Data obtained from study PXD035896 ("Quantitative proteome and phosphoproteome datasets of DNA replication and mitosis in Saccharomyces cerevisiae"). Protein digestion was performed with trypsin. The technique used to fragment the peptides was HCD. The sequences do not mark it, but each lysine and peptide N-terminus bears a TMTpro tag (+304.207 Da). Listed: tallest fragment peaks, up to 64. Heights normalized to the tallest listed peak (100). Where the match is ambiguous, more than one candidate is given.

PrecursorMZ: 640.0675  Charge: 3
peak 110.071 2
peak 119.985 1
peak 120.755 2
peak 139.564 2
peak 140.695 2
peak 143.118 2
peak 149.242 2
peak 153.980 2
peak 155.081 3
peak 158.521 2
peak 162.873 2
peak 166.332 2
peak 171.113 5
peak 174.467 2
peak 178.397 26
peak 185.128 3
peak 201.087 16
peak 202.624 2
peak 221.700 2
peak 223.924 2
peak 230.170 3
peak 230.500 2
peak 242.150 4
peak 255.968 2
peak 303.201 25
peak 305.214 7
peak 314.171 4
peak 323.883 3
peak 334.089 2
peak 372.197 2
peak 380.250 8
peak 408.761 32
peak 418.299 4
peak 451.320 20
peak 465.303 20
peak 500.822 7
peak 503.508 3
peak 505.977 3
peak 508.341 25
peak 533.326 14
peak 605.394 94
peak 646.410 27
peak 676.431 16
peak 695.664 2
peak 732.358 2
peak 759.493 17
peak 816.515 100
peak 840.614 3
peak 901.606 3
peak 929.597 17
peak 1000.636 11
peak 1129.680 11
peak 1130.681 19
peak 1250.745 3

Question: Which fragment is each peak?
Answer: 451.320: y1 +K; 508.341: y2 +G; 605.394: y3 +P; 303.201: y3^2; 676.431: y4 +A; 418.299: b1 +I; 533.326: b2 +D; 646.410: b3 +I; 759.493: b4 +L; 816.515: b5 +G; 929.597: b6 +L; 1000.636: b7 +A; 1129.680: b8 +E; 901.606: a6; 143.118: LG-28 internal; 155.081: PG internal; 171.113: LG internal; 185.128: LA internal; 201.087: AE internal; 242.150: GLA internal; 314.171: LAE internal; 305.214: cleaved tag

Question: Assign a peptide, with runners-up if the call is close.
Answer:
1. IDILGLAELAPGK, 99%